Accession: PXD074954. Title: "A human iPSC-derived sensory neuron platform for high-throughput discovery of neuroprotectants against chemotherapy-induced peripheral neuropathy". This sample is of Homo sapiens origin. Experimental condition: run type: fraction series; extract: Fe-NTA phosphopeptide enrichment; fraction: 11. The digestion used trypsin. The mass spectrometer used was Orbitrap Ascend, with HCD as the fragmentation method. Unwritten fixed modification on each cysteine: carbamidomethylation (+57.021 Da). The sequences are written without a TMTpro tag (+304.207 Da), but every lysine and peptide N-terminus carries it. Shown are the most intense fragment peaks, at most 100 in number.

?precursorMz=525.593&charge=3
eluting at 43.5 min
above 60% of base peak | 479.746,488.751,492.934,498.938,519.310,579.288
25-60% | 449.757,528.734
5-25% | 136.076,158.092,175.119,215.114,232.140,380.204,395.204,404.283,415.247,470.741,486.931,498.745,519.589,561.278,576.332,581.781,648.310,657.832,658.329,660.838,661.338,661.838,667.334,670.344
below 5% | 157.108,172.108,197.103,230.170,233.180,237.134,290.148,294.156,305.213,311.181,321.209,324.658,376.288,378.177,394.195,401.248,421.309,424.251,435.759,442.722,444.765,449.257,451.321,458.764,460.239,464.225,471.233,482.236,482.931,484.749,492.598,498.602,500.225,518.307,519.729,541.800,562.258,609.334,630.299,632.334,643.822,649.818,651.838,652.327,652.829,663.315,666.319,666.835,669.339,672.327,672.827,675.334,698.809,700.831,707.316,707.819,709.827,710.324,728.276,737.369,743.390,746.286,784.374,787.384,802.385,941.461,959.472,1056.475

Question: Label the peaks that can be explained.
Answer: 136.076 is immonium Y | 157.108 is y1-H2O | 158.092 is y1-NH3 | 175.119 is y1 | 215.114 is y2-NH3 | 232.140 is y2 | 290.148 is y5++ | 305.213 is whole tag | 311.181 is int(GPR) | 324.658 is y6-H3PO4++ | 376.288 is a1 | 378.177 is y3-NH3 | 395.204 is y3 | 404.283 is b1 | 415.247 is b5++ | 449.757 is b6-H3PO4++ | 464.225 is y4-H2O | 479.746 is y9-H3PO4++ | 482.236 is y4 | 492.934 is precursor-H3PO4+++ | 498.745 is b6++ | 500.225 is y8++ | 519.310 is b2 | 519.589 is precursor-H2O+++ | 519.729 is y9-H2O++ | 528.734 is y9++ | 541.800 is b8-H3PO4++ | 561.278 is y5-H2O | 562.258 is y5-NH3 | 576.332 is b3 | 579.288 is y5 | 581.781 is b8-H2O++ | 648.310 is y6-H3PO4 | 651.838 is b10-H3PO4++ | 663.315 is b9-H2O++ | 700.831 is b10++ | 728.276 is y6-H2O | 746.286 is y6

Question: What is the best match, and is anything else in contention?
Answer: VDGPRS(ph)PSYGR, probability 99%

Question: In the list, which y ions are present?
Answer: y1, y2, y3, y4, y5, y6, y8 and y9.

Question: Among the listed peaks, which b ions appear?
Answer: b1, b2, b3, b5, b6 and b10.

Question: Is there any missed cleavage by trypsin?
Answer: It contains 1, located after R5.

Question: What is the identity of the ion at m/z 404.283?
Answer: The peak at m/z 404.283 comes from b1, that is, the first residue (V), charge 1+.